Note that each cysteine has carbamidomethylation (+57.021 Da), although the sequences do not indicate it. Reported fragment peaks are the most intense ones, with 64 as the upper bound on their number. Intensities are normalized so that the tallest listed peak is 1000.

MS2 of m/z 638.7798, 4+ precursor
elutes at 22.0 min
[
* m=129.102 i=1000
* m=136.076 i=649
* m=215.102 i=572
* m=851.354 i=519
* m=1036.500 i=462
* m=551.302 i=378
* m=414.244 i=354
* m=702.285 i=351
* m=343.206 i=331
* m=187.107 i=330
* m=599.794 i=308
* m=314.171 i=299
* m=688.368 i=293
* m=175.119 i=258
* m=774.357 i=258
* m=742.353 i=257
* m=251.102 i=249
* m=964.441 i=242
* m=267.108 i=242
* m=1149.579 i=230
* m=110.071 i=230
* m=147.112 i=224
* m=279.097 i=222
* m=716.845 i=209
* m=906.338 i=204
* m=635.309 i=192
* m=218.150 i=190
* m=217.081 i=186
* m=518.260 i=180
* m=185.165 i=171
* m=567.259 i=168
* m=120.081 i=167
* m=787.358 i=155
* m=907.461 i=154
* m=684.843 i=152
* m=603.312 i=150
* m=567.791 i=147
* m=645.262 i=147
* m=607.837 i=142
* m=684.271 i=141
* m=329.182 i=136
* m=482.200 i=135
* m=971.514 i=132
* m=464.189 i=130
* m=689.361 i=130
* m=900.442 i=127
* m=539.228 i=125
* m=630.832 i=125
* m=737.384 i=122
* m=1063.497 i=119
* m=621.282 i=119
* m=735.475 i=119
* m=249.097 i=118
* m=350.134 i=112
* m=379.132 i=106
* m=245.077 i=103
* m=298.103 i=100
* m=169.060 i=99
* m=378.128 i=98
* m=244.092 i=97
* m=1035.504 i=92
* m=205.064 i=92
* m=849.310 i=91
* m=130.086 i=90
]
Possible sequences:
  EHSGAYGM[+15.9949]GVDYAYTM[+15.9949]VHHAPAR (90%)
Chemical formula: C110H158N32O35S2; Bonds covered: 16 of 22
Interpreted peaks: imm. H (110.07), imm. Y (136.08), y1 (175.12), b2-H2O (249.10), b2 (267.11), y3 (343.21), internal DYA (350.13), y4 (414.24), b5-H2O (464.19), b5 (482.20), y9^2 (518.26), y5 (551.30), y10-CH4SO^2 (567.79), y10^2 (599.79), y11-CH4SO^2 (603.31), y11^2 (635.31), b6 (645.26), b7-H2O (684.27), y12-CH4SO^2 (684.84), y6 (688.37), b7 (702.29), y12^2 (716.85), y13-CH4SO^2 (742.35), y13^2 (774.36), b8 (849.31), b9 (906.34), y9-CH4SO (971.51), y9 (1035.50)

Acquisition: Peptides were produced with trypsin as the protease. Spectra from Q Exactive, fragmentation method HCD.